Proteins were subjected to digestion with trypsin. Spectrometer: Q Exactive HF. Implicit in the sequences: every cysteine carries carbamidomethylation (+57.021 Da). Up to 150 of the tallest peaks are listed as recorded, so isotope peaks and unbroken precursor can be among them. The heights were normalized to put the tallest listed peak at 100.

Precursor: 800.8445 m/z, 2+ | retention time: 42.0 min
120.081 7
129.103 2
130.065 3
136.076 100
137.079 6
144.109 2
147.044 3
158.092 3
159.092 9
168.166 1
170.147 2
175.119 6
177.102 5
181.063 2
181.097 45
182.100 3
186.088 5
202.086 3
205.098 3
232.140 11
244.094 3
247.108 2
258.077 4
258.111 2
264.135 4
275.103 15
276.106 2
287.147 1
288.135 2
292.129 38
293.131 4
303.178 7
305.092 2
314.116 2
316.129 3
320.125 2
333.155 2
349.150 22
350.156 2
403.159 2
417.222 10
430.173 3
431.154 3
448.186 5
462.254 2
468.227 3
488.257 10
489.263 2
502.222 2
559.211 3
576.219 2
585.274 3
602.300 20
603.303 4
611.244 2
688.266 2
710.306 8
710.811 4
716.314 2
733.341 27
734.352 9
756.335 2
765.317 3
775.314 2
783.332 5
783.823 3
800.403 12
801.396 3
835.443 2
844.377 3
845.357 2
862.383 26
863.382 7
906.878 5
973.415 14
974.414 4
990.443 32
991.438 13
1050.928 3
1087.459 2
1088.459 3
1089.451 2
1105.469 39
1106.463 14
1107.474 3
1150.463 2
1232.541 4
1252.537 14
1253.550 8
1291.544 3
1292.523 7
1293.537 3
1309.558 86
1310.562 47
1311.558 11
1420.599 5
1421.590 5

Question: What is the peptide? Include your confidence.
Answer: YQGFDQEMNANAGR (confident, 99%)

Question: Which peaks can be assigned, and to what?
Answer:
y1	175.119
y2	232.140
y3	303.178
y4	417.222
y5	488.257
y6	602.300
y7	733.341
y8	862.383
y9	990.443
y10	1105.469
y11	1252.537
y12	1309.558
b2	292.129
b3	349.150
b5	611.244
y1-NH3	158.092
y6-NH3	585.274
y7-NH3	716.314
y8-H2O	844.377
y8-NH3	845.357
y9-NH3	973.415
y10-H2O	1087.459
y12-H2O	1291.544
y12-NH3	1292.523
y13-NH3	1420.599
y13-H2O++	710.306
b2-NH3	275.103
a2	264.135
internal GF-CO	177.102
internal QG	186.088
internal GF	205.098
internal DQ	244.094
internal QE	258.111
internal GFD	320.125
internal QGF	333.155
internal QGFD	448.186
immonium F	120.081
immonium Y	136.076
immonium Y isotope	137.079
b2-NH3 isotope	276.106
b2 isotope	293.131
b3 isotope	350.156
y5 isotope	489.263
y6 isotope	603.303
y13-H2O++ isotope	710.811
y8 isotope	863.382
y9-NH3 isotope	974.414
y10 isotope	1106.463
y10 2nd isotope	1107.474
y11 isotope	1253.550
y12-NH3 isotope	1293.537
y12 isotope	1310.562
y12 2nd isotope	1311.558
y13-NH3 isotope	1421.590

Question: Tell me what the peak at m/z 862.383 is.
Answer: The identity of the m/z 862.383 peak is y8: the last 8 residues (EMNANAGR), charge 1+.

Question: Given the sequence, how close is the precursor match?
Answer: The error is +0.5 ppm, given a calculated m/z of 800.8441.

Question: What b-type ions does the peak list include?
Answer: b2, b3 and b5.